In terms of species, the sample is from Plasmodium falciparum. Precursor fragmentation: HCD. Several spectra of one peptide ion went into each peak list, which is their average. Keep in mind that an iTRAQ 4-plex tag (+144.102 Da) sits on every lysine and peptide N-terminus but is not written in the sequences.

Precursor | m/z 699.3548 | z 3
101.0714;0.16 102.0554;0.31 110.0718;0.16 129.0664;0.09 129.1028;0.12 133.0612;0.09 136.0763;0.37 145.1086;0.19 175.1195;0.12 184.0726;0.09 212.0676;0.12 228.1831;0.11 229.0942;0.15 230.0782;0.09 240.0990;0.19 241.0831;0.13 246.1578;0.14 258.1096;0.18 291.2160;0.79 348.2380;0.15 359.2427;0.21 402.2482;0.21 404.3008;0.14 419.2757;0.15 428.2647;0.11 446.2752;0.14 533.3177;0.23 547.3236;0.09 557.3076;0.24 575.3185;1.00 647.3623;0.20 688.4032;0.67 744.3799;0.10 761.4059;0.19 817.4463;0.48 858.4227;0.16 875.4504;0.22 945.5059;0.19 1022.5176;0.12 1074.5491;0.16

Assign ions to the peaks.
y1 at 291.2160; y2 at 419.2757; y3 at 533.3177; y4 at 647.3623; y5 at 761.4059; y6 at 875.4504; y7 at 1022.5176; b1 at 246.1578; b2 at 359.2427; b3 at 446.2752; b4 at 575.3185; b5 at 688.4032; b6 at 817.4463; b7 at 945.5059; b8 at 1074.5491; y2-NH3 at 402.2482; y5-NH3 at 744.3799; y6-NH3 at 858.4227; b3-H2O at 428.2647; b4-H2O at 557.3076; a4 at 547.3236; int(NN) at 229.0942; int(EQ-H2O) at 240.0990; int(EQ) at 258.1096; immonium Q at 101.0714; immonium E at 102.0554; intact tag at 145.1086

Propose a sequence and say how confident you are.
TISELEQEFNNNNQK [very high, 99%]

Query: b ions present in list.
b1, b2, b3, b4, b5, b6, b7 and b8.

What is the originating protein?
Reticulocyte-binding protein homolog 2a (RH2a, Q8IDX6), residues 911 to 925; it is shared, with other genes numbering 1.

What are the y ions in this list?
y1, y2, y3, y4, y5, y6 and y7.